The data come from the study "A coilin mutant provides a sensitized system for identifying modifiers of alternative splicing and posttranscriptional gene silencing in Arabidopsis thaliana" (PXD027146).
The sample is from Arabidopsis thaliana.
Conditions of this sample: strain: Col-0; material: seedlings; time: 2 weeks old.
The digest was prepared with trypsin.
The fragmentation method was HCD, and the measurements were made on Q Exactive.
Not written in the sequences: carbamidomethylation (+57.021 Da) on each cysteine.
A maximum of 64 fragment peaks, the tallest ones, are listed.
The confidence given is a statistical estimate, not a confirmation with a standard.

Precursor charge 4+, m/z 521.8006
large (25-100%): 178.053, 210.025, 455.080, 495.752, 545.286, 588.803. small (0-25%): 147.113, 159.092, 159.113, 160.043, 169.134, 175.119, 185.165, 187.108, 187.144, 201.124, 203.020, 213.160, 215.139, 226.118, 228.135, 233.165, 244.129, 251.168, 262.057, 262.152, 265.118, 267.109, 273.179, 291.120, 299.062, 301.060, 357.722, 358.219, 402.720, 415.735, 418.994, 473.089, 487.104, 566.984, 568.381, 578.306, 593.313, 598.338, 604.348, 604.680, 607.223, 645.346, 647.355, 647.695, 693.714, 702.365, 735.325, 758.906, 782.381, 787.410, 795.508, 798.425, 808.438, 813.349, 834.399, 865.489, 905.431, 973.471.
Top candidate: VQKLVLNISVGESGDRLTR (0.99)
Elemental formula: C89H158N28O29
Calculated monoisotopic mass: 2083.1750 Da
Error: -0.8 ppm
Matched intensity: 39%
Cleavages seen: 11 of 18
Annotation: 175.119: y1; 226.118: int(SVG-H2O); 228.135: b2; 244.129: int(SVG); 273.179: y4^2+; 402.720: y7^2+; 495.752: y9^2+; 545.286: y10^2+; 568.381: b5; 588.803: y11^2+; 645.346: y12^2+; 702.365: y13^2+; 758.906: y14^2+; 787.410: y7-NH3; 795.508: b7; 808.438: y15^2+; 973.471: y9-NH3